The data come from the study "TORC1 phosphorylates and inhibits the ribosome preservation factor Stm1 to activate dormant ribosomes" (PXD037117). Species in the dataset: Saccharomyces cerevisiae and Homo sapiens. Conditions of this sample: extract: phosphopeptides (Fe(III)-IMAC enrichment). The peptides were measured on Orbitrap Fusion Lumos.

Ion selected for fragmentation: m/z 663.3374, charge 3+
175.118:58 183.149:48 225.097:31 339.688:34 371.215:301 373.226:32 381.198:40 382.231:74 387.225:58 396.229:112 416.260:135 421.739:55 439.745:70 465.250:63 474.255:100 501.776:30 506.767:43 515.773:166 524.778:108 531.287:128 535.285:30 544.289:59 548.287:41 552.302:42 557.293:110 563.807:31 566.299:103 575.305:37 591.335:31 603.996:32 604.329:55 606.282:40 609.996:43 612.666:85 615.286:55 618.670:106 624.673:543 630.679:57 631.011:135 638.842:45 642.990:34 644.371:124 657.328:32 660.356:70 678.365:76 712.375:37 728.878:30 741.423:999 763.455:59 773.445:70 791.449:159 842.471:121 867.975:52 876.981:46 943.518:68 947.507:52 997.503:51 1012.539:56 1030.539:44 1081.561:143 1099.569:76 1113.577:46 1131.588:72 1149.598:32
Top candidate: HSRPLSISS[Phospho]TTPLDLQR - fair; HSRPLSIS[Phospho]STTPLDLQR - speculative
The fragments leave the site open.
Precursor neutral mass: 1986.990 Da
Fragment assignments (top candidate):
741.423 → y6
371.215 → y6^2
791.449 → b7
416.260 → y3
531.287 → y4
644.371 → y5
842.471 → y7
396.229 → b7^2
524.778 → b10-H3PO4^2
474.255 → b9-H3PO4^2
678.365 → b6
1099.569 → y10-H3PO4
439.745 → b8^2
660.356 → b6-H2O
773.445 → b7-H2O
943.518 → y8
763.455 → a7
387.225 → b7-H2O^2
175.118 → y1
630.679 → prec-H3PO4^3
1012.539 → y9-H3PO4
421.739 → y7^2
615.286 → b11-H2O^2
947.507 → b9-H3PO4
876.981 → y16-H3PO4^2
381.198 → b3
575.305 → b11-H3PO4^2
339.688 → b6^2
657.328 → prec-H2O^3
1149.598 → b11-H3PO4
591.335 → b5
225.097 → b2